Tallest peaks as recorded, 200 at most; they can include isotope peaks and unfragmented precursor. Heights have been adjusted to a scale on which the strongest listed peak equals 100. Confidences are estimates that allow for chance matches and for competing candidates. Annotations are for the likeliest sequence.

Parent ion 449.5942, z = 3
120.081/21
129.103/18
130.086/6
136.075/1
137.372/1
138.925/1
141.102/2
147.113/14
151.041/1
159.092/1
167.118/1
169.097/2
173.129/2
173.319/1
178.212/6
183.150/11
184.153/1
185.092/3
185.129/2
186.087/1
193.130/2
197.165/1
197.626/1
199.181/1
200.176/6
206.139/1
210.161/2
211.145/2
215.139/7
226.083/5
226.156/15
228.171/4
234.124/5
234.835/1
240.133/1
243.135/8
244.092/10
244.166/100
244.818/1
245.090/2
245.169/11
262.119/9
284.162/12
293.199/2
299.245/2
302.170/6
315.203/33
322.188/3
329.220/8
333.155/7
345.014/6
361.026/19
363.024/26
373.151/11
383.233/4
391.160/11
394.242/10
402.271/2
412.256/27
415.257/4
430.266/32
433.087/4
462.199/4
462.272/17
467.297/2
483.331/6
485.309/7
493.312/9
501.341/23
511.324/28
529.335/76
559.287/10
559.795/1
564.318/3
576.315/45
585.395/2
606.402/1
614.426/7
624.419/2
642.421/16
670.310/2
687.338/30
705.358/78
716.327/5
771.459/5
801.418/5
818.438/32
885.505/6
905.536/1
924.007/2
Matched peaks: 147.11 y1, 244.17 y2, 315.20 y3, 462.27 y4, 576.32 y5, 705.36 y6, 818.44 y7, 228.17 b2, 329.22 b3, 430.27 b4, 529.34 b5, 642.42 b6, 771.46 b7, 885.51 b8, 129.10 y1-H2O, 130.09 y1-NH3, 226.16 y2-H2O, 559.29 y5-NH3, 801.42 y7-NH3, 210.16 b2-H2O, 211.15 b2-NH3, 412.26 b4-H2O, 511.32 b5-H2O, 200.18 a2, 402.27 a4, 501.34 a5, 614.43 a6, 141.10 internal-AP-CO, 169.10 internal-AP, 215.14 internal-LE-CO, 226.08 internal-EN-H2O, 234.12 internal-NF-CO, 243.14 internal-LE, 244.09 internal-EN, 262.12 internal-NF, 284.16 internal-VTT-H2O, 302.17 internal-VTT, 333.16 internal-NFA, 373.15 internal-ENF-H2O, 391.16 internal-ENF, 415.26 internal-TTVL, 462.20 internal-ENFA, 120.08 F immonium, 245.17 y2 M+1
Proposed peptide: KVTTVLENFAPK
Probability: 99%
Alternatives: none
Chemical formula: C62H103N15O18 | Mass error: +0.2 ppm | Intensity explained: 79% | Bond coverage: 10 of 11 | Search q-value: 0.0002

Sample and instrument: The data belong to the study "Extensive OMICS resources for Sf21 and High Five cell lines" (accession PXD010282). Species in the dataset: Spodoptera frugiperda and Trichoplusia ni. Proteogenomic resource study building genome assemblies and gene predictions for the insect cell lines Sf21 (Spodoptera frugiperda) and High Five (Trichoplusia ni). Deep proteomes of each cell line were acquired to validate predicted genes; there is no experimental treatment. Conditions of this sample: strain: High Five; material: cells; extract: tryptic peptides, high pH reversed-phase prefractionated; method: MaxQuant Andromeda peak list, HCD FTMS. Cleavage enzyme: trypsin. The peak lists were processed by MaxQuant, which moves fragments of known charge to their 1+ m/z.